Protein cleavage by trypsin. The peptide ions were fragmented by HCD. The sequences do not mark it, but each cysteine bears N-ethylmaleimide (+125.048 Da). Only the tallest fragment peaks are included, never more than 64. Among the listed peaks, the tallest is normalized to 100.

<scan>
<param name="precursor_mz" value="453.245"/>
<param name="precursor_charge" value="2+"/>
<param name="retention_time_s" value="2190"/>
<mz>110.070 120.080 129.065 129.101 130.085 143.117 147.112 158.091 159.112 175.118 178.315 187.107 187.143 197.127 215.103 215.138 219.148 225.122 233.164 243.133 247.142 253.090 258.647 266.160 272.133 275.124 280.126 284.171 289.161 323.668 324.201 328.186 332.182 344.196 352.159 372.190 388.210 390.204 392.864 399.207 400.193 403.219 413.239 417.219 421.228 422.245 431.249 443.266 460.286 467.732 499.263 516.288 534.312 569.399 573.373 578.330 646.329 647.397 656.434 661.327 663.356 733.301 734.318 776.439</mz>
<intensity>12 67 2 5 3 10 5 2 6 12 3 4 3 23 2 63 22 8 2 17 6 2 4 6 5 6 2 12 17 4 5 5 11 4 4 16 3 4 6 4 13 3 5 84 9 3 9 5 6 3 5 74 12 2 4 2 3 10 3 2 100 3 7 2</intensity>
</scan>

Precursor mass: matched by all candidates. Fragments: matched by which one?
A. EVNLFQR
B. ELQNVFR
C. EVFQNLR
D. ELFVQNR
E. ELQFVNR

Candidate D. Matches among the b and y ions: 2 for A, 5 for B, 2 for C, 10 for D and 6 for E.

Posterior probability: 0.99
Marked peaks:
120.08 immonium F
158.09 y1-NH3
175.12 y1
215.14 a2
219.15 FV-CO internal
225.12 b2-H2O
243.13 b2
247.14 FV internal
258.65 y4 2+
272.13 y2-NH3
289.16 y2
323.67 y5-NH3 2+
332.18 y5 2+
372.19 b3-H2O
390.20 b3
399.21 y3-H2O
400.19 y3-NH3
417.22 y3
499.26 y4-NH3
516.29 y4
646.33 y5-NH3
663.36 y5
776.44 y6